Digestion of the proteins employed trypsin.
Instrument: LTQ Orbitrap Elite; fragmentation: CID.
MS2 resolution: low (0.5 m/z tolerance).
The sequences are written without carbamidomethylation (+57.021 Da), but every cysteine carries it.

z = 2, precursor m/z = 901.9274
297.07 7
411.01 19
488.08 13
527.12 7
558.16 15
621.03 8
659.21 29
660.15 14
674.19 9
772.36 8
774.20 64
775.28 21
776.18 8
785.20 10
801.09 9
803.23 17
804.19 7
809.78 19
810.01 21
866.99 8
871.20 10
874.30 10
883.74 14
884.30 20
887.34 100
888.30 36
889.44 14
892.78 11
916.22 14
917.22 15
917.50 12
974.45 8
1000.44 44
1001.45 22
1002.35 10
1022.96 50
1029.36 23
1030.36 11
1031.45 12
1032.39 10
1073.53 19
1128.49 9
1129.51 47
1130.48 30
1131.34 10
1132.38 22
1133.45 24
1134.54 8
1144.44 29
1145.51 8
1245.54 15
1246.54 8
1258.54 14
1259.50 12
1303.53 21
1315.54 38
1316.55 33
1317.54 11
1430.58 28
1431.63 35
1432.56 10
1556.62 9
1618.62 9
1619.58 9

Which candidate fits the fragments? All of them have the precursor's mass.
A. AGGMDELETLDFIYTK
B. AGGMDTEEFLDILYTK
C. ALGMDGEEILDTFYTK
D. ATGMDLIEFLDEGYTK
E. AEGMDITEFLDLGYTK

C fits best.

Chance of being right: 0.99
Annotated peaks:
y3: 411.01
b5: 488.08
b6-H2O: 527.12
y4: 558.16
y5: 659.21
y5 13C: 660.15
b7: 674.19
y6: 774.20
y6 13C: 775.28
b8-H2O: 785.20
b8: 803.23
b8 13C: 804.19
y14²⁺: 810.01
y7: 887.34
y7 13C: 888.30
parent-H2O²⁺: 892.78
b9: 916.22
y8: 1000.44
y8 13C: 1001.45
b10: 1029.36
b10 13C: 1030.36
y9: 1129.51
y9 13C: 1130.48
b11: 1144.44
b11 13C: 1145.51
b12: 1245.54
b12 13C: 1246.54
y10: 1258.54
y10 13C: 1259.50
y11: 1315.54
y11 13C: 1316.55
y12: 1430.58
y14: 1618.62
y14 13C: 1619.58